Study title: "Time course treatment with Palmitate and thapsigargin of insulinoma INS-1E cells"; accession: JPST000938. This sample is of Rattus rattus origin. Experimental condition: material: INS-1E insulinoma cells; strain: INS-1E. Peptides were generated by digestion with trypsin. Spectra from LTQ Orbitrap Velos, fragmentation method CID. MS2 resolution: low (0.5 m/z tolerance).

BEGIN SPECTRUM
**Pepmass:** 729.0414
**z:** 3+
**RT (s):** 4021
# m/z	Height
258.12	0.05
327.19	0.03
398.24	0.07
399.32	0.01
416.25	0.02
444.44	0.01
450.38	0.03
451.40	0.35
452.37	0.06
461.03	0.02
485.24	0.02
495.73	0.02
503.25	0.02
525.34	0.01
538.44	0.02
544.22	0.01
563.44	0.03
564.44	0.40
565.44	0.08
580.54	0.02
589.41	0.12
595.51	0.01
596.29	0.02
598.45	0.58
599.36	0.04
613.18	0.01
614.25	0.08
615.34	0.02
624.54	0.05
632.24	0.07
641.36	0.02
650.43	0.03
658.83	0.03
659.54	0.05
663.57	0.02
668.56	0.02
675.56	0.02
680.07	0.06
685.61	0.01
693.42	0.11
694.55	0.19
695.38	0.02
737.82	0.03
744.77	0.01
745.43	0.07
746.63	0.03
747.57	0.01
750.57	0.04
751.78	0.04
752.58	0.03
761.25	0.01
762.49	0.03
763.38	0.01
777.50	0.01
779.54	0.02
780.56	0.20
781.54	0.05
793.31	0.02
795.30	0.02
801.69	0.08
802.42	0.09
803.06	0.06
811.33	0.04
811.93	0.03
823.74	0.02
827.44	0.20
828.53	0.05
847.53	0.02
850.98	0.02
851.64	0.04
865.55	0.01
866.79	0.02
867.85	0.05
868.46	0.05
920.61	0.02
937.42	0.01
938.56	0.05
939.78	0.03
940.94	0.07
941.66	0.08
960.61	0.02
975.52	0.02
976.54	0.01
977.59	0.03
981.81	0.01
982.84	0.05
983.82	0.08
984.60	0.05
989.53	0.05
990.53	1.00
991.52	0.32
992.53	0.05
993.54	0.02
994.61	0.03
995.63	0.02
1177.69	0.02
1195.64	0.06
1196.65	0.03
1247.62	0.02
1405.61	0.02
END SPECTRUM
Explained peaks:
  451.40 y1 +K[+304.2054]
  564.44 y2 +L
  693.42 y3 +E
  780.56 y4 +S
  851.64 y5 +A
  938.56 y6 +S
  1195.64 y8 +PC[+57.0215]
  598.45 y8²⁺
  680.07 y9²⁺ +Y
  827.44 b4
  990.53 b5 +Y
  1247.62 b7 +PC[+57.0215]
  762.49 y4-H2O
  589.41 y8-H2O²⁺
  694.55 b9-H2O²⁺
  802.42 b11-H2O²⁺
  565.44 y2 isotope
  763.38 y4-H2O isotope
  781.54 y4 isotope
  828.53 b4 isotope
  991.52 b5 isotope
  1196.65 y8 isotope
First choice: [+304.2054]-FM[+15.9949]DLYPC[+57.0215]SASELK[+304.2054]
Confidence: firm
PTMs: an iTRAQ 8-plex tag on the N-terminus, oxidation on M2, carbamidomethylation on C7 and an iTRAQ 8-plex tag on K13; Molecular formula: C83[13C]14H153N21[15N]2O29S2; Theoretical neutral mass: 2184.1056 Da; Error: -1.5 ppm; Share of listed intensity explained: 62%; Backbone bonds with an ion: 8 of 12; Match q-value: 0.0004